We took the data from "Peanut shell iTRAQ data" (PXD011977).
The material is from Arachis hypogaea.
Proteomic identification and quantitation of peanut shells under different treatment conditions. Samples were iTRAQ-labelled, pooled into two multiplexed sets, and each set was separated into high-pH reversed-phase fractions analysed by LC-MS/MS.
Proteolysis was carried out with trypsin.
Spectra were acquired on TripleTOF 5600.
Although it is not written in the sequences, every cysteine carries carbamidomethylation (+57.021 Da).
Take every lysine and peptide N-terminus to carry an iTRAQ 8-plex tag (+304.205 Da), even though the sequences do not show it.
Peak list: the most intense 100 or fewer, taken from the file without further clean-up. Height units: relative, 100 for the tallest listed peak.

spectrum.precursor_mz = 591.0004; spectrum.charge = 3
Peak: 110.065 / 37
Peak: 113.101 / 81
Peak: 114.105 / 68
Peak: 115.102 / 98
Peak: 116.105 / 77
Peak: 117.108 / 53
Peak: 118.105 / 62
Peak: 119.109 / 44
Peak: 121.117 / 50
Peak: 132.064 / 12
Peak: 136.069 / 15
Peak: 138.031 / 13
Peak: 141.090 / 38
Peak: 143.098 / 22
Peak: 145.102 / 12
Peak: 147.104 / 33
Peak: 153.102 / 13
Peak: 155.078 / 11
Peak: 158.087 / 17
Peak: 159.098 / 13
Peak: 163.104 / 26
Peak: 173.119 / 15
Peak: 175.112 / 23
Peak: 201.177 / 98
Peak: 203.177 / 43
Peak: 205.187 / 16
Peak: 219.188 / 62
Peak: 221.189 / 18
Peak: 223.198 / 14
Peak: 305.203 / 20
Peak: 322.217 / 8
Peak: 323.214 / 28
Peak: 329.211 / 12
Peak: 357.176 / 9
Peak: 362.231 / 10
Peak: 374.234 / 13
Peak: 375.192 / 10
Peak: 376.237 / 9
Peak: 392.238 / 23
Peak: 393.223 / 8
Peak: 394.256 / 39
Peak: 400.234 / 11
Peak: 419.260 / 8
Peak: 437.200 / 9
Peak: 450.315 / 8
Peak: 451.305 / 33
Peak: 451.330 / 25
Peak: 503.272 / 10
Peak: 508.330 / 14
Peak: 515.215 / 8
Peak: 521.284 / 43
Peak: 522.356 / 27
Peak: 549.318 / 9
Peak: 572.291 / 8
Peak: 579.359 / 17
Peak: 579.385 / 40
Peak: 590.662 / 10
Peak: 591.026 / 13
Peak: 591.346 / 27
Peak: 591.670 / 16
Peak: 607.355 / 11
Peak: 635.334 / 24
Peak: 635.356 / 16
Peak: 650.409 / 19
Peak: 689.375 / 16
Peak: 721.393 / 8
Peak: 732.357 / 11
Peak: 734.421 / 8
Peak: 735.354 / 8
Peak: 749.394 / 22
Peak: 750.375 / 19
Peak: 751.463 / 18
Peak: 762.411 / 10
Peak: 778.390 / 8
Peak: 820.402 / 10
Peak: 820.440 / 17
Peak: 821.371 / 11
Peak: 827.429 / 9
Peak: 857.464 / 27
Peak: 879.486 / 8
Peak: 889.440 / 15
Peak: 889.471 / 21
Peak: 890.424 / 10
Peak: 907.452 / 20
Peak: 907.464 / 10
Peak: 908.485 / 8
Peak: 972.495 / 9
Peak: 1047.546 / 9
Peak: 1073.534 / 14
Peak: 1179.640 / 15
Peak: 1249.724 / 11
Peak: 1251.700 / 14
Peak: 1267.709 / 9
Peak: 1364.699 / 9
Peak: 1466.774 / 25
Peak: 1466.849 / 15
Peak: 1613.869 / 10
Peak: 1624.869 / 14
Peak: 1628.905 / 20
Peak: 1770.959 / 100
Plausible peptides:
1) SENNASLTAGAK 99%
Mods: only the fixed ones
Formula: C60[13C]14H127N21[15N]2O26
Monoisotopic mass: 1769.9733 Da
Error: +3.4 ppm
Matched intensity: 36%
Bonds covered: 9 of 11
Measured neutral mass: 1769.979 Da
Residues the ladder does not order: N4-A5, A11-K12
Peak annotations: y2 +AK = 522.356, y3 +G = 579.385, y4 +A = 650.409, y5 +T = 751.463, y5^2 = 376.237, b1 +S = 392.238, b2 +E = 521.284, b3 +N = 635.334, b5 +NA = 820.402, b6 +S = 907.452, y5-NH3 = 734.421, b2-H2O = 503.272, b4-NH3 = 732.357, b6-H2O = 889.440, b6-NH3 = 890.424, reporter = 113.101, reporter = 114.105, reporter = 115.102, reporter = 116.105, reporter = 117.108, reporter = 118.105, reporter = 119.109, reporter = 121.117